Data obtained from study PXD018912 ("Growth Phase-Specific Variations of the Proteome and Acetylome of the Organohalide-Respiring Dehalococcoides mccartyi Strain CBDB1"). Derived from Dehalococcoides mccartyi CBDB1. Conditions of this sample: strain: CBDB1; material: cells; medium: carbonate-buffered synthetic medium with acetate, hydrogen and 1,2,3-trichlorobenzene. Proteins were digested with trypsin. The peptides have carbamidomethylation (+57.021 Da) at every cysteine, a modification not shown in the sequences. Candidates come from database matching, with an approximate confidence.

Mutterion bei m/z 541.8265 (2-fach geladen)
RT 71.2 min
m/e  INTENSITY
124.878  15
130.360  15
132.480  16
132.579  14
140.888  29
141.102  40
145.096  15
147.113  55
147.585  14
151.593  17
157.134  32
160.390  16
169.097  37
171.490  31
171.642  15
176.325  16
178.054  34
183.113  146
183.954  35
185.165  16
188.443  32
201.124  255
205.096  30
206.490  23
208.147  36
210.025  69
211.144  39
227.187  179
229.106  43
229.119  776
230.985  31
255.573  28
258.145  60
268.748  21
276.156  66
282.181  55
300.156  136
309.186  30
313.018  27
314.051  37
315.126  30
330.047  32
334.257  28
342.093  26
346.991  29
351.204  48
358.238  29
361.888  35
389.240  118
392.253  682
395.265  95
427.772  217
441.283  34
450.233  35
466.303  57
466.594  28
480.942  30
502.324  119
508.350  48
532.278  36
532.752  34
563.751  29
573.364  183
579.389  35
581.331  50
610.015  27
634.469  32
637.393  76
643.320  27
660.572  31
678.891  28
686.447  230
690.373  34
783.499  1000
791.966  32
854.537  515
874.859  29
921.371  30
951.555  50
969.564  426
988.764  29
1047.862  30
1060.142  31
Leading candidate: LDAPLAIIEK, 0.99
Calculated monoisotopic mass: 1081.6383 Da | Precursor error: +0.1 ppm | Bond coverage: 9 of 9 | Protein match: Ribose-phosphate pyrophosphokinase (prs, A0A916KLY1) | Position in protein: 190-199 | Organism: Dehalococcoides mccartyi | Measured neutral mass: 1081.638 Da | Order taken from the database: none
Annotated peaks: y7+ 783.499, b2+ 229.119, y7++ 392.253, y8+ 854.537, y9+ 969.564, a2+ 201.124, y6+ 686.447, y8++ 427.772, y5+ 573.364, b3+ 300.156, y4+ 502.324, y3+ 389.240, PLAI internal 395.265, PLAIIE internal 637.393, y2+ 276.156, y2-H2O+ 258.145, y1+ 147.113, APL internal 282.181, b6+ 581.331, y9-H2O+ 951.555, PLAII internal 508.350, AP-CO internal 141.102, PL internal 211.144, AP internal 169.097